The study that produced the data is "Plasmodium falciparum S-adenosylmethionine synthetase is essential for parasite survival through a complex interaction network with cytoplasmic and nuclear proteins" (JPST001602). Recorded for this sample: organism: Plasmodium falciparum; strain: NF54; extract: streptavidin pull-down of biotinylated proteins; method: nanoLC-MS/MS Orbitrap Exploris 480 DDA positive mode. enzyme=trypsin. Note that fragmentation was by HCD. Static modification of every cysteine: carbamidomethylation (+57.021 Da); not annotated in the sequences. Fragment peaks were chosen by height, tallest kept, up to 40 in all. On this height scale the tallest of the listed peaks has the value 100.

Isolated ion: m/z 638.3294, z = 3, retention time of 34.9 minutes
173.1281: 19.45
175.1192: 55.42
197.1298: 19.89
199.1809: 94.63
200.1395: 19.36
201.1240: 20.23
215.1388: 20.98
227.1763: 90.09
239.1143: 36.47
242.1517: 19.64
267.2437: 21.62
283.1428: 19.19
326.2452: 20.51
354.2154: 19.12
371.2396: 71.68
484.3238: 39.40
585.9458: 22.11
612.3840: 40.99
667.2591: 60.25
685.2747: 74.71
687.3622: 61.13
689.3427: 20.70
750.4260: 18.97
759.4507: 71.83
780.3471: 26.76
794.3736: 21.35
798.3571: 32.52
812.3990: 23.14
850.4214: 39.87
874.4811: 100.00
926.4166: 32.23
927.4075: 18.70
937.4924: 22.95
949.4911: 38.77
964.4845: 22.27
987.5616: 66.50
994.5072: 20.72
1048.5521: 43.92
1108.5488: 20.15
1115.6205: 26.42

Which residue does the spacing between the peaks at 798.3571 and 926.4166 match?
The peaks are 128.0595 apart, matching glutamine (Q) with residue mass 128.0586.

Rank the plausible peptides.
#1 THQCGTIQLDFQLPVR: secure, 99%

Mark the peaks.
175.1192	y(1) +R
371.2396	y(3) +PV
484.3238	y(4) +L
612.3840	y(5) +Q
759.4507	y(6) +F
874.4811	y(7) +D
987.5616	y(8) +L
1115.6205	y(9) +Q
239.1143	b(2) +TH
685.2747	b(6)
798.3571	b(7) +I
926.4166	b(8) +Q
354.2154	y(3)-NH3
667.2591	b(6)-H2O
780.3471	b(7)-H2O
197.1298	int(PV)
215.1388	int(TI)
242.1517	int(IQ)

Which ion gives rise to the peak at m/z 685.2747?
mz=685.2747; ion=b(6); description=the first 6 residues (THQCGT), charge 1+

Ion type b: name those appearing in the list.
b2, b6, b7 and b8.

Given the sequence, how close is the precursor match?
The error is +2.0 ppm, given a calculated m/z of 638.3281.

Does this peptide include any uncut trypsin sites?
No missed cleavages.